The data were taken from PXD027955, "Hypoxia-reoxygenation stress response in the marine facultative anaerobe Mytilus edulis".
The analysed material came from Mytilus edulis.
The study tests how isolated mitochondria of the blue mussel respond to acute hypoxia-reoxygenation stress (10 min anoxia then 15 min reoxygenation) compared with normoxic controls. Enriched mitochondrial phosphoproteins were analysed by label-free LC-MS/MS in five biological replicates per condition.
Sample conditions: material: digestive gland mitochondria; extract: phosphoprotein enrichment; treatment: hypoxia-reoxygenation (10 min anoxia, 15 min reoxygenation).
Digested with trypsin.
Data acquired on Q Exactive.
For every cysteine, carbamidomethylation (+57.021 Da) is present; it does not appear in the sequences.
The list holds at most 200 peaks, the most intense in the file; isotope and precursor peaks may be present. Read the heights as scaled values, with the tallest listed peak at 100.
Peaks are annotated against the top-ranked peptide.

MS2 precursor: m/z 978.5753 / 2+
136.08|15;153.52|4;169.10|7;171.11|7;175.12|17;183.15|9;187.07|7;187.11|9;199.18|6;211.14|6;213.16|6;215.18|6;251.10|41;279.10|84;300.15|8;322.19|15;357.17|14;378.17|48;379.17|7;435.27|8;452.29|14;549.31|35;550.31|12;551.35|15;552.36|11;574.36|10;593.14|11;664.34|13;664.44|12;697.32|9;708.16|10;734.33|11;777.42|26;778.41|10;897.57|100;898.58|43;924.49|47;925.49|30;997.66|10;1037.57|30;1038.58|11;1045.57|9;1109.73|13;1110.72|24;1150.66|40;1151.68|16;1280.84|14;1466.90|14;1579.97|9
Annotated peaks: {"136.08": "Imm-Y", "251.10": "a2", "279.10": "b2", "300.15": "LGE internal", "357.17": "LGEG internal", "378.17": "b3", "379.17": "b3+i", "452.29": "PLLQ internal", "551.35": "PLLQV internal", "552.36": "PLLQV internal+i", "574.36": "y5", "664.44": "PLLQVL internal", "734.33": "b7", "897.57": "y8", "898.58": "y8+i", "1109.73": "y10"}
Peptide matches: {"DYVLGEGILVPLLQVLSK": "90%"}
Modifications: none
Elemental formula: C92H154N20O26
Monoisotopic mass: 1955.1343 Da
Share of listed intensity explained: 48%
Stretches of unproven order: D1-Y2, L4-G7, L9-V10, P11-L13, Q14-K18